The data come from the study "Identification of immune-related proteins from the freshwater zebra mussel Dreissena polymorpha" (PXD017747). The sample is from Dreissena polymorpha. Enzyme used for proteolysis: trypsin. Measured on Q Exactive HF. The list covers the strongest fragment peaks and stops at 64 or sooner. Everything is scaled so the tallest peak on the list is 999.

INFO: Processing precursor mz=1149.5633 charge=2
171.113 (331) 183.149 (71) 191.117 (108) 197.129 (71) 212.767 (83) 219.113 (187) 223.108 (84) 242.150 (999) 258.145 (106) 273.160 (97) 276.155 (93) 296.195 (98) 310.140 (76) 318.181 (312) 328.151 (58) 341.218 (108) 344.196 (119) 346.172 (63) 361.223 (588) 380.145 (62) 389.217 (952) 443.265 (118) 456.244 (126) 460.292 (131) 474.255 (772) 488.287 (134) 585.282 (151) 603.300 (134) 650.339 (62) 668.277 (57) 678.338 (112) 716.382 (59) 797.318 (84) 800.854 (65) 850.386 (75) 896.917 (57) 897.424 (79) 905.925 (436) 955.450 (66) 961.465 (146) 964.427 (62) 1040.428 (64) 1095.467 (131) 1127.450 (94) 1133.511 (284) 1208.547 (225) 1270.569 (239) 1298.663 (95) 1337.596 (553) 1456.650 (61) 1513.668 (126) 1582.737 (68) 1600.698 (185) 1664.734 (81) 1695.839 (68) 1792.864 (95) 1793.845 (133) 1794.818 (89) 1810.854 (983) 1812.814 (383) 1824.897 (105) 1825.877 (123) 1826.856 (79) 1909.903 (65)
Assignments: 242.150 (b3), 1810.854 (y16), 389.217 (b4), 474.255 (y4), 361.223 (a4), 905.925 (y16^2), 171.113 (b2), 318.181 (int. VAF), 1133.511 (y10), 1270.569 (y11), 219.113 (int. AF), 1600.698 (y14), 585.282 (y5-H2O), 961.465 (y8), 488.287 (b5), 603.300 (y5), 460.292 (a5), 1513.668 (y13), 456.244 (y4-H2O), 344.196 (int. FVP), 678.338 (int. PISGWH), 191.117 (int. AF-CO), 258.145 (y2-H2O), 276.155 (y2), 897.424 (y16-H2O^2 isotope), 310.140 (int. EPT-H2O), 197.129 (int. VP), 1695.839 (b16), 1582.737 (b15), 955.450 (y17^2), 800.854 (y14^2), 1909.903 (y17), 1456.650 (y12), 716.382 (y6), 328.151 (int. EPT), 896.917 (y16-H2O^2)
Rank 1: AVAFVPISGWHGDNMIEPTEK, probability 99%
Mods: none
Mass error: -1.3 ppm
Matched intensity: 72%
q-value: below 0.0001
Neutral mass: 2297.112 Da
Order not fixed by the main ion series: A1-V2, P6-I7, G12-D13, N14-M15, P18-T19, E20-K21